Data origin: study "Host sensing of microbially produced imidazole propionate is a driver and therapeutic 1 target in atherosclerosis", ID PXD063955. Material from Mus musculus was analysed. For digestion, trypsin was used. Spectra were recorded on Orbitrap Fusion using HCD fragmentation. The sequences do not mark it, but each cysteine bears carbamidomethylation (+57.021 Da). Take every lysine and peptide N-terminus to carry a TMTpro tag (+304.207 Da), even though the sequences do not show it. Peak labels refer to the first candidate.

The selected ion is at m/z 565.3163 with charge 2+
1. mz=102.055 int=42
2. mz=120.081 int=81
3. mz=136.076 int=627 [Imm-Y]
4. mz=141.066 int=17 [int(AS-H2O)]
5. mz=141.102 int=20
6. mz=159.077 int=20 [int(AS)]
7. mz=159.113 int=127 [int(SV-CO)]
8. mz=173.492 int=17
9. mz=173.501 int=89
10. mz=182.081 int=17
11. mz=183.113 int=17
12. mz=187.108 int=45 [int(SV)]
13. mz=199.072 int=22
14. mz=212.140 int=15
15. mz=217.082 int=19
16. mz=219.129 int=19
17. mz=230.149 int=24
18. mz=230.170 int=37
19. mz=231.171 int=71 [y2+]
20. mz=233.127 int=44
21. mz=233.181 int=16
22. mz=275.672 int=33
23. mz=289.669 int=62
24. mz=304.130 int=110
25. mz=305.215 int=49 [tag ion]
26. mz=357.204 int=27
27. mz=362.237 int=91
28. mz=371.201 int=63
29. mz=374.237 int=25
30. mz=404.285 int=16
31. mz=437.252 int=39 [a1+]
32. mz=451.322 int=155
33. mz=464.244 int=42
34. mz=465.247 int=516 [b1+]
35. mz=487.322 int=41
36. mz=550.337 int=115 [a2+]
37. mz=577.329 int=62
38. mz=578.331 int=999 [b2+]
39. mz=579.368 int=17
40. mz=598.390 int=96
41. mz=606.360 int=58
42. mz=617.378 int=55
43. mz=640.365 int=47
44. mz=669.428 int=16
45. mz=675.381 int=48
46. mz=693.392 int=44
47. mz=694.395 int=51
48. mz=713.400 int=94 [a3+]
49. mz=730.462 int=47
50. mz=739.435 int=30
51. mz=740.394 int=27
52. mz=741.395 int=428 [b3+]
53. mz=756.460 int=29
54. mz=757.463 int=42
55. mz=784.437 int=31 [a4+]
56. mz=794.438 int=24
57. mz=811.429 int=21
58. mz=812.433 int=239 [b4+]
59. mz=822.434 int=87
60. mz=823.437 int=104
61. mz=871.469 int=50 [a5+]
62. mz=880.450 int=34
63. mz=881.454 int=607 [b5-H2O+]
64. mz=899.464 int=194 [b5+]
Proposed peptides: {"CLYASVL": 0.90}
Modified residues: only the fixed ones; Calculated monoisotopic mass: 1128.6174 Da; Precursor error: +0.6 ppm; Matched intensity: 67%; Bond coverage: 5 of 6; Taxon: Mus musculus; Precursor neutral mass: 1128.618 Da; Peptide ends: one end was not made by the enzyme